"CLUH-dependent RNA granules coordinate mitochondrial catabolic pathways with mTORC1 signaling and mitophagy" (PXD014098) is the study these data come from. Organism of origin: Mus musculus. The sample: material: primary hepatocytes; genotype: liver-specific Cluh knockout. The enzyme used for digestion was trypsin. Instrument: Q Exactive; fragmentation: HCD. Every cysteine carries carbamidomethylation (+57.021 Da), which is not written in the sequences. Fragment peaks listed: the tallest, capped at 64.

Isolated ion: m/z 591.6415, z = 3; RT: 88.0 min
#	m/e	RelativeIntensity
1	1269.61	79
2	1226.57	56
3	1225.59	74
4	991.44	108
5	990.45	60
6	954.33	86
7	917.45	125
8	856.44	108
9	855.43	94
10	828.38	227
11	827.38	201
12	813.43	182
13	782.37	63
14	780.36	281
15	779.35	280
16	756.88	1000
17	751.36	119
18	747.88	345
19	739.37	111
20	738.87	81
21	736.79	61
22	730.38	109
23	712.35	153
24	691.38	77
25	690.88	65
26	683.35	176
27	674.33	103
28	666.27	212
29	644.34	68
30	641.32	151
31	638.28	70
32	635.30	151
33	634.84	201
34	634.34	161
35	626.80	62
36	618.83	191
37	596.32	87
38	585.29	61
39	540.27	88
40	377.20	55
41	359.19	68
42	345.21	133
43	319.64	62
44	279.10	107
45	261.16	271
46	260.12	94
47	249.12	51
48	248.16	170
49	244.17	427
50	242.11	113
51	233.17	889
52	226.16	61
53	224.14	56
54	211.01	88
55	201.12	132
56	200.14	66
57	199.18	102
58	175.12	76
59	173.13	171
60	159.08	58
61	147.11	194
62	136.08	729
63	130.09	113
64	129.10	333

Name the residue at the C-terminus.
Lysine (K).

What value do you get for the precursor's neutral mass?
By the relation M = (m/z − 1.00728) × 3, M is 1771.903 Da.

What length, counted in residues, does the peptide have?
Number of residues: 15.

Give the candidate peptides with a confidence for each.
FLFEGQRIADNHTPK [confident]

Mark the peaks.
mz,ion
147.11,y1
244.17,y2
345.21,y3
596.32,y5
618.83,y11++
683.35,y12++
756.88,y13++
813.43,y14++
261.16,b2
129.10,y1-H2O
130.09,y1-NH3
226.16,y2-H2O
747.88,y13-H2O++
233.17,a2
Probably co-isolated: DCRYALYDATYETK (3+), giving y2 248.16, y3 377.20, y4 540.27, y5 641.32, b5 666.27, y6 712.35, b6 779.35, y7 827.38, y8 990.45